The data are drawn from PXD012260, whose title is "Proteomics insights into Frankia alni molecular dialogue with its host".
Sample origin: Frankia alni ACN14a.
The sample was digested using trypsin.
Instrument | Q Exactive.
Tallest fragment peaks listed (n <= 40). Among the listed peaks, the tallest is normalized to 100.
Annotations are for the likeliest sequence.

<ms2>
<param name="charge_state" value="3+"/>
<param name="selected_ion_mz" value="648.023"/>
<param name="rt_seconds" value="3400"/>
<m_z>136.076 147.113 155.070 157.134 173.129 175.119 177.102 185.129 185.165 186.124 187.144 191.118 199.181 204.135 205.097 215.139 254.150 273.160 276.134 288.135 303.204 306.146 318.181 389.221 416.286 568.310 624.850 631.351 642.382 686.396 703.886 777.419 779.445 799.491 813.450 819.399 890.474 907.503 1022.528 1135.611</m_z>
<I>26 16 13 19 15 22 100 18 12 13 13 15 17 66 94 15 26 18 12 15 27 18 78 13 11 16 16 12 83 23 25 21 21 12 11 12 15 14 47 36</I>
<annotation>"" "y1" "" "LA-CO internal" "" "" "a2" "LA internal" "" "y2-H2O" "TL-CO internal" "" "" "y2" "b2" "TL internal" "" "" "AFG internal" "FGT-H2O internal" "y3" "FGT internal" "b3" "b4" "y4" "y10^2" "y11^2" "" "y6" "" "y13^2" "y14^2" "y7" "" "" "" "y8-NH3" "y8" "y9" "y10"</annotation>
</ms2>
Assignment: GFLAFGTLLDQHPELVGK
Probability correct: 90%
Lower-ranked matches: none in contention
Elemental formula: C91H140N22O25 | Monoisotopic mass: 1941.0360 Da | Protein: Alpha,alpha-trehalose-phosphate synthase [UDP-forming] 1 (Trehalose-6-phosphate synthase) (UDP-glucose-glucosephosphate glucosyltransferase) (FRAAL2283, Q0RNF6) | Organism: Frankia alni | Neutral mass: 1941.047 Da | Order not shown by the fragments: G1-F2, G6-T7, P13-E14